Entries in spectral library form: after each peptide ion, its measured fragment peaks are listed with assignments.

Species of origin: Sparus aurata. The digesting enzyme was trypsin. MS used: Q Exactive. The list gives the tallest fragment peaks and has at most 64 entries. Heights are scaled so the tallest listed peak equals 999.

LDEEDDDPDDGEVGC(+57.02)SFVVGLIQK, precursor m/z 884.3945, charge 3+
185.09 97 internal DP-CO
185.16 299
186.09 120
187.07 116 internal GE
187.11 186
201.12 226 a2
207.11 129 internal SF-CO
213.09 171 internal DP
213.16 249
215.14 112
218.06 110 internal GC(+57.02)
226.12 102
229.12 279 b2
235.11 102 internal SF
240.13 96
242.15 210 internal IQ
244.09 118
245.08 151 internal DE
257.16 227 y2-H2O
258.14 377 y2-NH3
270.18 109 internal VGL
275.17 348 y2
284.09 113
284.19 151 internal GLI
301.11 178
328.11 252 internal DDP
358.16 177 b3
374.12 121 internal DEE
385.13 140 internal PDDG
388.25 336 y3
487.20 134 b4
501.34 171 y4
514.17 359 internal PDDGE
558.36 999 y5
602.23 103 b5
604.17 106
613.24 148 internal PDDGEV
622.29 101
629.20 95
657.42 845 y6
717.25 143 b6
756.49 606 y7
771.42 106
776.43 101
814.27 145 b7-H2O
832.28 557 b7
903.56 327 y8
960.94 129
990.59 471 y9
1014.53 112
1083.00 396
1128.61 99
1141.02 119
1150.63 169 y10
1159.38 118 b10
1207.64 654 y11
1214.65 141
1216.41 149 b11
1233.05 97
1279.66 101
1306.71 104 y12
1327.44 122 b12-H2O
1345.45 459 b12
1444.51 100 b13
Probability: 99%

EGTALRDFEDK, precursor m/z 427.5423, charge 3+
101.07 162
102.06 390 a1
110.07 137
113.07 175
120.08 401 immonium F
127.09 153
129.10 968 y1-H2O
130.09 609 y1-NH3
131.08 103
136.08 240
141.07 235
145.10 203 internal TA-CO
147.11 841 y1
157.13 495 internal AL-CO
159.08 121 a2
169.06 362 b2-H2O
173.09 82 internal TA
175.12 154
183.15 211
185.13 110 internal AL
187.14 91
200.10 102
201.12 102
204.13 204
211.14 108
212.10 91
224.10 238
226.12 147
242.11 107
244.13 89 y2-H2O
251.10 135
253.16 147
262.14 716 y2
270.11 293 b3-H2O
270.19 85 internal LR
295.14 403
313.15 99
323.13 105
341.14 82 b4-H2O
363.70 386
371.21 530
373.17 127 y3-H2O
378.52 155
385.22 103 internal LRD
405.19 307 y6^2
420.21 89
456.25 99 internal ALRD
461.73 999 y7^2
497.25 972 y8^2
538.25 113 y4
541.34 140
547.78 189 y9^2
576.29 161 y10^2
643.41 82
644.37 128
661.33 179
663.27 110
668.35 88
669.40 154
704.37 88
732.36 175
741.42 172
776.35 210
847.39 179
Probability: 99%